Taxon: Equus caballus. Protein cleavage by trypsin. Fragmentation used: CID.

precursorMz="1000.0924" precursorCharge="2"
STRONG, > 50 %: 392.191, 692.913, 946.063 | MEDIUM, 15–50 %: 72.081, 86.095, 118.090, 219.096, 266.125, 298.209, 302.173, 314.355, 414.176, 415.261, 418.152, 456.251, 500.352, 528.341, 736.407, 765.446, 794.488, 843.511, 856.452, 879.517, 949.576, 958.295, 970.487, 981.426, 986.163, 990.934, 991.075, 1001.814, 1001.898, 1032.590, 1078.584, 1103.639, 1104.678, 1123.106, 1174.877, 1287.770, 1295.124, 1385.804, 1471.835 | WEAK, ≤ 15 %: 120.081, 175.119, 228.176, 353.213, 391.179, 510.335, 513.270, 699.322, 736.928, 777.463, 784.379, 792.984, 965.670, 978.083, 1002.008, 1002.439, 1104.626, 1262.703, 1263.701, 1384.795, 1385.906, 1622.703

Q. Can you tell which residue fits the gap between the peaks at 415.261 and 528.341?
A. The match is leucine or isoleucine (L/I): gap 113.080, residue mass 113.084.

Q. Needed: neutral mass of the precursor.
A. Evaluating 2 × (m/z − 1.00728) gives 1998.170 Da.

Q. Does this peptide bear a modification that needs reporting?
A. No, nothing to report.

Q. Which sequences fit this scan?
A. LTVTISPALAHTGPGPVLVR - secure

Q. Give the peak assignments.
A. y14++ (692.913); internal TVT (302.173); b10-H2O (949.576); b8-H2O (765.446); y13 (1287.770); immonium V (72.081); immonium L/I (86.095); b5 (528.341); y10 (1032.590); y15 (1471.835); y8 (794.488); precursor-H2O++ (991.075); b4 (415.261); y11 (1103.639); b5-H2O (510.335); b11 (1104.626); y14 (1384.795); y8-NH3 (777.463); y1 (175.119); b13 isotope (1263.701); b13 (1262.703)

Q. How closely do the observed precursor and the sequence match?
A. Expected m/z 1000.0886; deviation +3.8 ppm.

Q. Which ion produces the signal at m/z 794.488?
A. The ion at m/z 794.488 is y8, corresponding to the last 8 residues (GPGPVLVR), charge 1+.